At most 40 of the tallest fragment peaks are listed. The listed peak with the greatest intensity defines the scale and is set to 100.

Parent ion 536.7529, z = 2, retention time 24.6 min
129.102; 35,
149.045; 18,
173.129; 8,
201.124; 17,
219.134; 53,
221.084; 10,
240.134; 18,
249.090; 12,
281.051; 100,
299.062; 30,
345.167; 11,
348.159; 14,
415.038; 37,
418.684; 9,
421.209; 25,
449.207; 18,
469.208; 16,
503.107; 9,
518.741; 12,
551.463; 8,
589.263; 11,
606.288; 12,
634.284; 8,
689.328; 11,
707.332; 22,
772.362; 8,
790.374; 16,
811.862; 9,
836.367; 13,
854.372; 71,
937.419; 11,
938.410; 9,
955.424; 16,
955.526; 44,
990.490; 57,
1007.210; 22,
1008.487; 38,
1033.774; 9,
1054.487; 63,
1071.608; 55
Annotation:
m/z 219.134: y2
m/z 421.209: b3
m/z 606.288: b5
m/z 707.332: b6
m/z 854.372: b7
m/z 955.424: b8
m/z 201.124: y2-H2O
m/z 348.159: y3-H2O
m/z 449.207: y4-H2O
m/z 634.284: y6-H2O
m/z 240.134: b2-H2O
m/z 589.263: b5-NH3
m/z 689.328: b6-H2O
m/z 345.167: b6-H2O^2+
m/z 790.374: b7-CH4SO
m/z 836.367: b7-H2O
m/z 418.684: b7-H2O^2+
m/z 469.208: b8-H2O^2+
Best candidate: KEYGQTM(+15.99)TV (0.99)
Molecular formula: C45H73N11O17S; Mass error: +0.5 ppm; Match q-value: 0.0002; Species: Homo sapiens; Observed mass: 1071.491 Da; Stretches of unproven order: K1-Y3, G4-Q5

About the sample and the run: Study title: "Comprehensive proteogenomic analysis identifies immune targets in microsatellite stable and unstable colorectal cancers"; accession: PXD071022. Sample source (organism): Homo sapiens. Sample conditions: material: primary tumor tissue (large intestine); clinical group: mucinous adenocarcinoma; extract: HLA class I peptides (W6/32 immunoprecipitation). Digestion: none; peptides measured without protease treatment. The mass spectrometer used for acquisition was Orbitrap Ascend.